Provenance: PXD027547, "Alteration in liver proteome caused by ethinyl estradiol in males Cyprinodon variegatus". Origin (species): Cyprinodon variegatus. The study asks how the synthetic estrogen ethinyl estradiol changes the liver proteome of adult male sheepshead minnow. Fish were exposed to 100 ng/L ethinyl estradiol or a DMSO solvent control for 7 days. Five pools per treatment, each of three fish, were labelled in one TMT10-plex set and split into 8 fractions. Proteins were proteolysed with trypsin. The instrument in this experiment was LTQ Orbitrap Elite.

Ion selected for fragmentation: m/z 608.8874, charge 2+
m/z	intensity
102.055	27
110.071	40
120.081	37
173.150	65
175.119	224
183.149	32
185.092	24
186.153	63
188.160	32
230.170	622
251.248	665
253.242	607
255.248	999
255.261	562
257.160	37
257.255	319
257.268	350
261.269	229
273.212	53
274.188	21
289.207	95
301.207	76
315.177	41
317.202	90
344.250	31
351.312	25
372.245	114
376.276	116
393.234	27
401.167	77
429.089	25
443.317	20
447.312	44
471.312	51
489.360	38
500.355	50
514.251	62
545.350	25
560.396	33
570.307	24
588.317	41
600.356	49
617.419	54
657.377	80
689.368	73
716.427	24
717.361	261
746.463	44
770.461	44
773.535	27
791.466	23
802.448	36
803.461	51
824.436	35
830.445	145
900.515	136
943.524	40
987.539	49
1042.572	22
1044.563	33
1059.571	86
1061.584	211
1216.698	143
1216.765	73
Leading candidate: (tmt)-AAVEGLAK(tmt) (very likely)
Mods: a TMT 6/10/11-plex tag on the N-terminus and a TMT 6/10/11-plex tag on K8; Molecular formula: C49[13C]8H99N11[15N]2O15; Calculated monoisotopic mass: 1215.7593 Da; Share of listed intensity explained: 20%; Bonds covered: 7 of 7; Protein match: Aminoacyl tRNA synthetase complex interacting multifunctional protein 2 (A0A3Q2FVV9); Taxon: Cyprinodon variegatus; Neutral mass: 1215.760 Da; Order taken from the database: none
Fragment assignments: 102.055 is imm. E, 230.170 is intact tag, 273.212 is a1, 301.207 is b1, 344.250 is a2, 372.245 is b2, 376.276 is y1, 443.317 is a3, 447.312 is y2, 471.312 is b3, 560.396 is y3, 600.356 is b4, 617.419 is y4, 657.377 is b5, 746.463 is y5, 770.461 is b6, 1216.765 is precursor
Likely co-fragmented peptide: (tmt)-SPSSELLVR [z=2] - 175.119 is y1, 274.188 is y2, 500.355 is y4, 588.317 is b4, 716.427 is y6, 717.361 is b5, 803.461 is y7, 830.445 is b6, 900.515 is y8, 943.524 is b7